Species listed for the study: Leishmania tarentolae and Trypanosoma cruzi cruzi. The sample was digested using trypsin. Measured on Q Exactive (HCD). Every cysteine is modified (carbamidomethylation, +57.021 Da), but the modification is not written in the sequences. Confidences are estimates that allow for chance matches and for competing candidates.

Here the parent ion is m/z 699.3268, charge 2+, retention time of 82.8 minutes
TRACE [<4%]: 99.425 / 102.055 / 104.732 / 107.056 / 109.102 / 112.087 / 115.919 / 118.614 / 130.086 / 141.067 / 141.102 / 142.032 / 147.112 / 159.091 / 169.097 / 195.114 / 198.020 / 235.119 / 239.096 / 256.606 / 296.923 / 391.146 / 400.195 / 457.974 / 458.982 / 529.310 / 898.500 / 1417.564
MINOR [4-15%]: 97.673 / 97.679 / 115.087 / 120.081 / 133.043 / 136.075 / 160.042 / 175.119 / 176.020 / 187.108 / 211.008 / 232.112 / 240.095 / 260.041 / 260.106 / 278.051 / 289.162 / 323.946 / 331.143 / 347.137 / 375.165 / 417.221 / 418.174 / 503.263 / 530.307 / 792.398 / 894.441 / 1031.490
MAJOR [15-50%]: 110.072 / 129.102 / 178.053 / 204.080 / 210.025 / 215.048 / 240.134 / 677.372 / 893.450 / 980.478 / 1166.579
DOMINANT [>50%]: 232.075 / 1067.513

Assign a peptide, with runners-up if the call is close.
ACVSSTDFLQGGR
Match confidence: 0.99
Close rivals: nothing close

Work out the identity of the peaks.
112.087: immonium R-NH3, 120.081: immonium F, 133.043: immonium C(cam), 169.097: internal VS-H2O, 175.119: y(1), 187.108: internal VS, 204.080: a(2), 232.075: b(2), 232.112: internal CV-CO, 260.106: internal CV, 289.162: y(3), 331.143: b(3), 347.137: internal CVS, 391.146: internal SSTD, 400.195: y(4)-NH3, 417.221: y(4), 418.174: b(4), 530.307: y(5), 677.372: y(6), 792.398: y(7), 893.450: y(8), 980.478: y(9), 1067.513: y(10), 1166.579: y(11)

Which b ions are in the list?
b2, b3 and b4.

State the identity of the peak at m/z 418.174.
m/z 418.174 corresponds to b(4), i.e. the first 4 residues (ACVS), charge 1+.

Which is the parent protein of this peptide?
Uncharacterized protein (LtaPh_2300700, A0A640KLT2, Leishmania tarentolae), residues 174 to 186.